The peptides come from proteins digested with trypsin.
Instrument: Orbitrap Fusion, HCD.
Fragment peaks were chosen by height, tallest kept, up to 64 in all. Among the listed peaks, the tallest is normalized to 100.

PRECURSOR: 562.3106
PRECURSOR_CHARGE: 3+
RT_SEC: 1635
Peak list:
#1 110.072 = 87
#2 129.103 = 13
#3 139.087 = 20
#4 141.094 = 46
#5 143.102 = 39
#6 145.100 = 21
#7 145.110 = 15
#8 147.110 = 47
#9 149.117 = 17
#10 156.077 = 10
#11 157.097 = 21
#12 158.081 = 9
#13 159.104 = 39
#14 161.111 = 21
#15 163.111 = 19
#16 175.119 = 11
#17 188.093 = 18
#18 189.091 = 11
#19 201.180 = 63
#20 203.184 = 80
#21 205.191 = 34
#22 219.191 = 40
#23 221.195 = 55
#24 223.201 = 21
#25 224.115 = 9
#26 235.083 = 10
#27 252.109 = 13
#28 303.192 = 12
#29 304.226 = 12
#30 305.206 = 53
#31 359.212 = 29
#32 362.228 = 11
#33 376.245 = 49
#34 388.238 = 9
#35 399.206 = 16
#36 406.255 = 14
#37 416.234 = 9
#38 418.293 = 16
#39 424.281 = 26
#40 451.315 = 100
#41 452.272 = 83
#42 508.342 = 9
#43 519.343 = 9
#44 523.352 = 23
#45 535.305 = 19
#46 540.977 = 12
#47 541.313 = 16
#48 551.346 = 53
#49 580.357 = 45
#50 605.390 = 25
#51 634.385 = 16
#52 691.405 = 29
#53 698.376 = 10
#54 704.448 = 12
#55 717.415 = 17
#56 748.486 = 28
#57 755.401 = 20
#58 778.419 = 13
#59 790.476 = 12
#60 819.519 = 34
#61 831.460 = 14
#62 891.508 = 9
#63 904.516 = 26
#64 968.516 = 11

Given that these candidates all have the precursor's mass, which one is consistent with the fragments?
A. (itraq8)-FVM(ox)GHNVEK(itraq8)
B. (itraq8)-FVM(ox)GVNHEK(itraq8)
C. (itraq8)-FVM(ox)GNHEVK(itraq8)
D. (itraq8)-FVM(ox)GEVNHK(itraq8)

Choice B ((itraq8)-FVM(ox)GVNHEK(itraq8)). Matched b and y ions: 6 for A, 11 for B, 5 for C and 5 for D.

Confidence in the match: very high, 99%
Peak assignments:
y(1) 451.32
y(2) 580.36
y(3) 717.42
y(3)++ 359.21
y(4) 831.46
y(4)++ 416.23
b(1) 452.27
b(2) 551.35
b(3) 698.38
b(4) 755.40
b(6) 968.52
b(3)-CH4SO 634.39
b(4)-CH4SO 691.41
b(5)-CH4SO 790.48
b(6)-CH4SO 904.52
a(1) 424.28
a(2) 523.35
prec-CH4SO+++ 540.98
immonium H 110.07
prec-CH4SO+++ M+1 541.31